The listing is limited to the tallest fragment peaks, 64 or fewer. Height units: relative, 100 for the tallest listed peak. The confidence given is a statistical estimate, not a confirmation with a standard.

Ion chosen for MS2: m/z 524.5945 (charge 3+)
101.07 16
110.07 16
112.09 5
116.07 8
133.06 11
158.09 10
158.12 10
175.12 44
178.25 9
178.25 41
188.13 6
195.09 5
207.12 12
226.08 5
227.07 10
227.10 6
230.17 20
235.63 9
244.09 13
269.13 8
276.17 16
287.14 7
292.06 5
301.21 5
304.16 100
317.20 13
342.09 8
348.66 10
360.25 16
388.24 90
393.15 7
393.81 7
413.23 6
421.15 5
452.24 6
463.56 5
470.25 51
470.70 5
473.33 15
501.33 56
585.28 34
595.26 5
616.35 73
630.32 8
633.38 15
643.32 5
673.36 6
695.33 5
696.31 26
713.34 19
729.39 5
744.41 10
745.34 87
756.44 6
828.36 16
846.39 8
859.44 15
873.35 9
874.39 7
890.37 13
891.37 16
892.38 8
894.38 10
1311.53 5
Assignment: (tmt)-SAIDQDQDGHTR
ID confidence: confident
Other candidates: none
Modifications: a TMT 6/10/11-plex tag on the N-terminus; Chemical formula: C60[13C]4H103N20[15N]O25; Precursor mass error: +5.0 ppm; Bonds covered: 11 of 11; Protein match: Hemerythrin-like metal-binding protein (Dhaf_0183, B8FZG8); Location: 95-106; Organism: Desulfitobacterium hafniense; Neutral mass: 1570.762 Da; Cleavage: one end was not made by the enzyme
Peak identities:
101.07 16 imm(Q)
110.07 16 imm(H)
112.09 5 imm(R-NH3)
116.07 8 unassigned
133.06 11 unassigned
158.09 10 y1-NH3
158.12 10 unassigned
175.12 44 y1
178.25 9 unassigned
178.25 41 unassigned
188.13 6 unassigned
195.09 5 int GH
207.12 12 y3++
226.08 5 unassigned
227.07 10 unassigned
227.10 6 unassigned
230.17 20 cleaved tag
235.63 9 y4++
244.09 13 int DQ
269.13 8 unassigned
276.17 16 y2
287.14 7 unassigned
292.06 5 unassigned
301.21 5 unassigned
304.16 100 unassigned
317.20 13 b1
342.09 8 unassigned
348.66 10 y6-NH3++
360.25 16 a2
388.24 90 b2
393.15 7 unassigned
393.81 7 unassigned
413.23 6 y3
421.15 5 unassigned
452.24 6 y4-H2O
463.56 5 unassigned
470.25 51 y4
470.70 5 unassigned
473.33 15 a3
501.33 56 b3
585.28 34 y5
595.26 5 unassigned
616.35 73 b4
630.32 8 unassigned
633.38 15 unassigned
643.32 5 unassigned
673.36 6 unassigned
695.33 5 y6-H2O
696.31 26 y6-NH3
713.34 19 y6
729.39 5 unassigned
744.41 10 b5
745.34 87 unassigned
756.44 6 unassigned
828.36 16 y7
846.39 8 unassigned
859.44 15 b6
873.35 9 unassigned
874.39 7 unassigned
890.37 13 unassigned
891.37 16 unassigned
892.38 8 unassigned
894.38 10 unassigned
1311.53 5 unassigned

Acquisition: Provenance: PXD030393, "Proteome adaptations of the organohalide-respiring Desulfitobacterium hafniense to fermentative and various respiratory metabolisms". The sample was prepared from Desulfitobacterium hafniense DCB-2. Experimental condition: strain: DCB-2; material: cells; extract: OFF-Gel peptide fraction; fraction: 01. The proteins had been digested by trypsin. Fragment spectra were generated by HCD and measured on Orbitrap Fusion Lumos.